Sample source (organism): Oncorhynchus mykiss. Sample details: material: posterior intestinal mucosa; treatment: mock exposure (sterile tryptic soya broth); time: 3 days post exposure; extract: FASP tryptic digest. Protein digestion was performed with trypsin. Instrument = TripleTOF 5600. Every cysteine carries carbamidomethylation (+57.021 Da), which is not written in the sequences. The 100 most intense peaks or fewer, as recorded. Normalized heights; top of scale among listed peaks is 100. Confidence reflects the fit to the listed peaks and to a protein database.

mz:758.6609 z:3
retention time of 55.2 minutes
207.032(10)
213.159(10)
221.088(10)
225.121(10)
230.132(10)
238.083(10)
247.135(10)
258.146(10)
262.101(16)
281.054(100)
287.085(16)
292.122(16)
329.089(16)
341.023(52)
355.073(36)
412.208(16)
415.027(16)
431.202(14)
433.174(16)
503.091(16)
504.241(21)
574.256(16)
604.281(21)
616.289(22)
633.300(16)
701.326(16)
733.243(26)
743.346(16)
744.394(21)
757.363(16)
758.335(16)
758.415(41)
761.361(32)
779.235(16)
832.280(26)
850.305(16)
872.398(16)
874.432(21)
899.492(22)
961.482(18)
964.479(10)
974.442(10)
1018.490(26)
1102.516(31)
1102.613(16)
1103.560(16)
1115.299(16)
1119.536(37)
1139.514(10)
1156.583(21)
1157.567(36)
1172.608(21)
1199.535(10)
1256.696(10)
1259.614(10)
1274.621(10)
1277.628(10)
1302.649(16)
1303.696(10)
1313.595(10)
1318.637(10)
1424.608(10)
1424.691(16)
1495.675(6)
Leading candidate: QCGSCWAFSATGSLEGQHYK, fairly confident
Mods: only the fixed ones | Formula: C97H140N28O32S2 | Explained intensity: 24% | Observed mass: 2272.961 Da | Residues the ladder does not order: Q1-A7, S9-A10, E15-K20
Fragment matches:
- y6, 761.36
- y7 +L, 874.43
- y8 +S, 961.48
- y9 +G, 1018.49
- y10 +T, 1119.54
- y12 +SA, 1277.63
- y13 +F, 1424.69
- b7, 850.31
- y6-H2O, 743.35
- y10-NH3, 1102.52
- y12-H2O, 1259.61
- b3-NH3, 329.09
- b7-H2O, 832.28
- int. GSL, 258.15